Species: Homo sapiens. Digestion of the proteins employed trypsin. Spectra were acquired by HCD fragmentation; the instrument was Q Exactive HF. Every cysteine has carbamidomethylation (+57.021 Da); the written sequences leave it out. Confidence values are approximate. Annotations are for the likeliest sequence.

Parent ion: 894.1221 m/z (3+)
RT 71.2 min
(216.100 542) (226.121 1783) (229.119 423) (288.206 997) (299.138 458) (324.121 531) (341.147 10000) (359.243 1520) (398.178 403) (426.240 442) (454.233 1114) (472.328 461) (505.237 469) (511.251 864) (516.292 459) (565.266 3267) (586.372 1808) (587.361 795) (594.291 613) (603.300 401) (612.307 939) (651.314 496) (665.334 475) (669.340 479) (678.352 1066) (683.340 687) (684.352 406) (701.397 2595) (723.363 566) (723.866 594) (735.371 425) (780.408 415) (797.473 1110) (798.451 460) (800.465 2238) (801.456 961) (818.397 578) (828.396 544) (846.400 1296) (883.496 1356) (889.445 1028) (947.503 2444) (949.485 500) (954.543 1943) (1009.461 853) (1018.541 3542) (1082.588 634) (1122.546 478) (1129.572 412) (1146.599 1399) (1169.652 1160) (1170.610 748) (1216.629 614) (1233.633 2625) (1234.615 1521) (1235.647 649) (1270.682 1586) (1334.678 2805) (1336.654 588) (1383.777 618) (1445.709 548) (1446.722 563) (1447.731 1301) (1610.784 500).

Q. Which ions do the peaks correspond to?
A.
288.21 y2 +LR
359.24 y3 +A
472.33 y4 +L
586.37 y5 +N
701.40 y6 +D
800.47 y7 +V
947.50 y8 +M(ox)
1018.54 y9 +A
1146.60 y10 +Q
1233.63 y11 +S
1334.68 y12 +T
565.27 b5
678.35 b6 +L
735.37 b7 +G
1447.73 b13
954.54 y9-CH4SO
1129.57 y10-NH3
1270.68 y12-CH4SO
889.45 b9-H2O
216.10 internal SQ
226.12 internal PQ
229.12 internal DL
341.15 internal PQD
454.23 internal LPQD
511.25 internal PQDLG

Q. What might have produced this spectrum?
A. {"(pyro)-QLPQDLGTAYYLTSQAM(ox)VDNLALR": 0.99}

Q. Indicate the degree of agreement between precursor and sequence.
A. Computed m/z 894.1144, giving +8.6 ppm error.

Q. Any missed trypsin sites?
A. None.

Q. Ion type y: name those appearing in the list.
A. y2, y3, y4, y5, y6, y7, y8, y9, y10, y11 and y12.

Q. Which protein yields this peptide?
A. Enoyl-CoA hydratase domain-containing protein 3, mitochondrial (ECHDC3, Q96DC8), residues 258 to 281.